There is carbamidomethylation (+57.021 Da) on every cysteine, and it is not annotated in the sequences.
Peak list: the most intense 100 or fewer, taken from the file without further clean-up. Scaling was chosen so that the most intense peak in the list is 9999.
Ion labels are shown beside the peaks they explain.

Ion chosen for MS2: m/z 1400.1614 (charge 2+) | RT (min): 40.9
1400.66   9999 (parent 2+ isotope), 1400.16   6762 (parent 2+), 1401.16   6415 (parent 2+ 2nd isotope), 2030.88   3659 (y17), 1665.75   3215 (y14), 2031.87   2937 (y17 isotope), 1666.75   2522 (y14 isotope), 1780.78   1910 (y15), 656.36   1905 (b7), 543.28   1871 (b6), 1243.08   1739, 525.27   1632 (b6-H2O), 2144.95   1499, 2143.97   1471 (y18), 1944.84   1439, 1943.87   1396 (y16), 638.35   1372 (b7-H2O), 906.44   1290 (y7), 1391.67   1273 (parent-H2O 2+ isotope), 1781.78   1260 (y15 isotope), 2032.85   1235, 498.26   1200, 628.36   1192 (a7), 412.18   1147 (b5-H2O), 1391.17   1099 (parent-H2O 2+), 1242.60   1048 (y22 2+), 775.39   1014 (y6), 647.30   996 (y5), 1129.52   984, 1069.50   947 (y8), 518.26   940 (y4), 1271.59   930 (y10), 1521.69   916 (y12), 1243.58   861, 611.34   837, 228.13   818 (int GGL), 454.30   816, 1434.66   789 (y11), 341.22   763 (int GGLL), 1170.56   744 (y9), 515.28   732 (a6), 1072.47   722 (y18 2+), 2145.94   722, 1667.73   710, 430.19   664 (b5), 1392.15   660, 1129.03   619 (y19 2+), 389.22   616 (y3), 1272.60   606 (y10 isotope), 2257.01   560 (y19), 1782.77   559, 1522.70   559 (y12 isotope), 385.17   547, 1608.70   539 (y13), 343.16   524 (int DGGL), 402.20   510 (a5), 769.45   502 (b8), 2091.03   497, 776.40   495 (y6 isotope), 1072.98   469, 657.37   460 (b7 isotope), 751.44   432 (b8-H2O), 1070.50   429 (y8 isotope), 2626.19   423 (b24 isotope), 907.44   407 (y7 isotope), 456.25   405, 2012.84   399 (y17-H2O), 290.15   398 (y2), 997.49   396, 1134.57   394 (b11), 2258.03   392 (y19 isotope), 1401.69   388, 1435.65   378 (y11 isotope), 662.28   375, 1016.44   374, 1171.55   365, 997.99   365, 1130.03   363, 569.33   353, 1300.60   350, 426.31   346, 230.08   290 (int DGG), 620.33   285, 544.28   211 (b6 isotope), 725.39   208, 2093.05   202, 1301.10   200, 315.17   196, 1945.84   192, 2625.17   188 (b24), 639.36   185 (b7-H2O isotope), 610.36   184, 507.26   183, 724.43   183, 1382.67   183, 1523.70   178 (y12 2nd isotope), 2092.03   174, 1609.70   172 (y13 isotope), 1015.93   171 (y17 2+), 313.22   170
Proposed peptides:
1) LSDGGLLLSYDGSSYTTYMKEEVDR [0.99]
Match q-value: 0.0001 | Source protein: Acetyl-CoA carboxylase 1 (ACACA, Q13085) | Protein positions: 709-733 | Species: Homo sapiens | Measured neutral mass: 2798.308 Da | Stretches of unproven order: L1-D3

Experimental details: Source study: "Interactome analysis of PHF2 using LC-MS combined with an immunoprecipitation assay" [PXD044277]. The sample under study is from Homo sapiens. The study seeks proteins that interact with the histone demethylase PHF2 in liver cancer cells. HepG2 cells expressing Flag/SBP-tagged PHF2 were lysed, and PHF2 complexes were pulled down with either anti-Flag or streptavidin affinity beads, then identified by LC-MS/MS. Recorded for this sample: strain: HepG2; material: cells; genotype: overexpression of Flag/SBP-tagged PHF2; extract: streptavidin affinity pull-down; treatment: bait: Flag/SBP-PHF2. Proteolysis was carried out with trypsin. Spectra were recorded on Q Exactive using HCD fragmentation.